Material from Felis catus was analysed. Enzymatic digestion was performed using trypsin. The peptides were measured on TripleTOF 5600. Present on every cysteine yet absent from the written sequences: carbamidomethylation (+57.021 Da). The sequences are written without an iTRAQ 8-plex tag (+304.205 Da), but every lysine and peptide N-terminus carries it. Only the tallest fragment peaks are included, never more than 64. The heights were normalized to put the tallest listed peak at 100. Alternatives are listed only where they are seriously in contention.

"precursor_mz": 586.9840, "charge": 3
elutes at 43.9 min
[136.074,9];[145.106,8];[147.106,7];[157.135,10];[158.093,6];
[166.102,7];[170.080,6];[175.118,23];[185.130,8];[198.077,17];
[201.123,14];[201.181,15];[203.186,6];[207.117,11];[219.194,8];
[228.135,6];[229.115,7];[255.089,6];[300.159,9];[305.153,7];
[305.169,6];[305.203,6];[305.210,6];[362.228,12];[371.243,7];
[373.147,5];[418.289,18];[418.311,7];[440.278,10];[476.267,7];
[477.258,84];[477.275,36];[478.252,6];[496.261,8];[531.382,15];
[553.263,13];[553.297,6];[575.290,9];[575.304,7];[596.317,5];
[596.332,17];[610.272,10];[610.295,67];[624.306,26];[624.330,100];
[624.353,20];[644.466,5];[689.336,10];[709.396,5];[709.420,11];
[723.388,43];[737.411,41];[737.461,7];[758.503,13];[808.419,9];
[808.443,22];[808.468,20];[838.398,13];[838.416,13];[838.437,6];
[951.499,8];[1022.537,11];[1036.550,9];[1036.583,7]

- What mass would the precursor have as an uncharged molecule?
  The m/z less the proton mass (1.00728), all multiplied by 3, is 1757.930 Da.

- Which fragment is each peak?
  175.12: y1, 496.26: y4, 553.26: y5, 610.30: y6, 723.39: y7, 838.40: y8, 951.50: y9, 1022.54: y10, 362.23: b1, 477.26: b2, 624.33: b3, 737.41: b4, 808.44: b5, 1036.55: b7, 158.09: y1-NH3, 596.33: a3, 709.42: a4, 185.13: internal IA, 201.12: internal LD-CO, 228.14: internal LGG, 229.12: internal LD, 305.21: cleaved tag

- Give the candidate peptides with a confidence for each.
  GDFIALDLGGSSFR
How sure: 99%

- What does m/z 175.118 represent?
  Peak m/z 175.118 -> y1: the last residue (R), charge 1+.

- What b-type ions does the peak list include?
  b1, b2, b3, b4, b5 and b7.

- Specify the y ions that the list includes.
  y1, y4, y5, y6, y7, y8, y9 and y10.

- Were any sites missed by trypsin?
  None present.